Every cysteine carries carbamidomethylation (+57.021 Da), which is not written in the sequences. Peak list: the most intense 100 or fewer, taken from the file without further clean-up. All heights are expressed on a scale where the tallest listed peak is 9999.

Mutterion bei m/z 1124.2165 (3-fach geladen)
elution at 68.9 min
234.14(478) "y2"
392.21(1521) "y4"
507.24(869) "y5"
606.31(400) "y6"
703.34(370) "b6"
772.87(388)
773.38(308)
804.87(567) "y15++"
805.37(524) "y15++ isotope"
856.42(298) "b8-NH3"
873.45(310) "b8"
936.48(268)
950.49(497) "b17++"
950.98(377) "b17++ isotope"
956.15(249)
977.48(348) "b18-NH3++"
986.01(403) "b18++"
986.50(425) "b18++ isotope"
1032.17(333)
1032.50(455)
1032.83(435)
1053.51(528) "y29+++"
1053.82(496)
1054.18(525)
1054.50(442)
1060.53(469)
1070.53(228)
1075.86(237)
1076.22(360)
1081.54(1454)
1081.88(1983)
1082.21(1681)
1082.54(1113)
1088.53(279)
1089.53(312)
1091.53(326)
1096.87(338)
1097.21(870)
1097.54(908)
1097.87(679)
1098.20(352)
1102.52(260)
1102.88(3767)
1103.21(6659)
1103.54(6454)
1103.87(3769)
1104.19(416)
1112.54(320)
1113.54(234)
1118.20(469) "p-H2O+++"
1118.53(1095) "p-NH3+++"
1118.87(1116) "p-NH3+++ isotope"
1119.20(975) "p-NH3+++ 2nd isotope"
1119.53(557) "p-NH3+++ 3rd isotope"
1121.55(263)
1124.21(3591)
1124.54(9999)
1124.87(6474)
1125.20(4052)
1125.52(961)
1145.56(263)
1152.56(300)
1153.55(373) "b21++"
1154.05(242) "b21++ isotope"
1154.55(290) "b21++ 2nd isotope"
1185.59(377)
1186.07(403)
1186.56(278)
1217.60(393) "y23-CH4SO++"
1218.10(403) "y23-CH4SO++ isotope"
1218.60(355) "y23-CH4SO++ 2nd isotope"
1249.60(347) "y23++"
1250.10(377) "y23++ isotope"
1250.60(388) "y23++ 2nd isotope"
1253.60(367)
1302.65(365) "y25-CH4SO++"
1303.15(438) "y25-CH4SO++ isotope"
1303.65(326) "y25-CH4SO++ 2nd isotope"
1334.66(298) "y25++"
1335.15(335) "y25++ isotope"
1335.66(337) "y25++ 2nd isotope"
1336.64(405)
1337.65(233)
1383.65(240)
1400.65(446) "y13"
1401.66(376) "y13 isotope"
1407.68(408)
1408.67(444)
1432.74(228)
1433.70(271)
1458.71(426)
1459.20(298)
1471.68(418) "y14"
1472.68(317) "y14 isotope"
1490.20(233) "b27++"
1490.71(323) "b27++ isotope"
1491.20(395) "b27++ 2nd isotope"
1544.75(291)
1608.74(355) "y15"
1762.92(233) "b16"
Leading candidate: VINDNFGIKEALM(ox)TTVHAM(diox)TATQMVVDGTSK, 0.50; or VINDNFGIKEALM(ox)TTVHAMTATQM(diox)VVDGTSK, 0.35
From protein: Glyceraldehyde-3-phosphate dehydrogenase (GAP, D7FSU9) | Protein positions: 205-235 | Measured neutral mass: 3369.628 Da

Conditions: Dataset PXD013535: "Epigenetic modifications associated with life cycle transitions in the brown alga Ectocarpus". Sample origin: Ectocarpus siliculosus. Proteolysis was carried out with trypsin. Note that the data were acquired on Q Exactive HF-X with HCD fragmentation.